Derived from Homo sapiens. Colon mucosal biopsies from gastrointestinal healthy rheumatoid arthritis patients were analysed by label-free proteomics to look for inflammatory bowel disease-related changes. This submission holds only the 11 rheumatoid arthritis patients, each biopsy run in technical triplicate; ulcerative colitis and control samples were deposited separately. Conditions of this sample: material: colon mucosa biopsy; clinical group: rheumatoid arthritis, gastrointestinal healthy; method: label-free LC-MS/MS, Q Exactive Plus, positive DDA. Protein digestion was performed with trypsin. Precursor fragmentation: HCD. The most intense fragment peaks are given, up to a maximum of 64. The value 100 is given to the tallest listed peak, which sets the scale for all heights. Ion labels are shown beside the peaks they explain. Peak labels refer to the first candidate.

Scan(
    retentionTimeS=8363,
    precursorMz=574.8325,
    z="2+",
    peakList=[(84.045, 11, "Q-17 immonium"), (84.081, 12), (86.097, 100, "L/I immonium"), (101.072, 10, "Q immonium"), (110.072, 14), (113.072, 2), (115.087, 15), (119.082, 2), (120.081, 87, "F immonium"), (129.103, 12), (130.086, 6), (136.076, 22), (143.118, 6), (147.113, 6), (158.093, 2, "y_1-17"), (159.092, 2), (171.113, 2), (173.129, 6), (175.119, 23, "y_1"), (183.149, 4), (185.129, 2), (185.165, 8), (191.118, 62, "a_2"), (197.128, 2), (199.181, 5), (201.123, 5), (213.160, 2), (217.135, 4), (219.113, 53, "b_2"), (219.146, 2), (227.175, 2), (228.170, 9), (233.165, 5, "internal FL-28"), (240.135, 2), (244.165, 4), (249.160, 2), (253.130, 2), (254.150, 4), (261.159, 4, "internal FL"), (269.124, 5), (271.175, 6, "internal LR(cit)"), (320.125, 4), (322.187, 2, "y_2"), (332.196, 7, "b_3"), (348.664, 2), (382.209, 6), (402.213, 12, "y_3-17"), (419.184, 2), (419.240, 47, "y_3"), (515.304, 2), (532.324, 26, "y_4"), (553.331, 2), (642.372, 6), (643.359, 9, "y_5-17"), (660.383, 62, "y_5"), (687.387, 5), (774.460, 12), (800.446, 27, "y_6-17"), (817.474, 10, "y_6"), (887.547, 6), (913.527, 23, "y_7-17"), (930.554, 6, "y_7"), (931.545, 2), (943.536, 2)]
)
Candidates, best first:
1. AFLR(cit)QLPFR - confident
Mods: citrullination on R4
Molecular formula: C55H85N15O12
Theoretical neutral mass: 1147.6502 Da
Error: +0.2 ppm
Share of listed intensity explained: 73%
From protein: Sorting nexin-3 (SNX3, O60493)
Residues: 96-104
Stretches of unproven order: A1-F2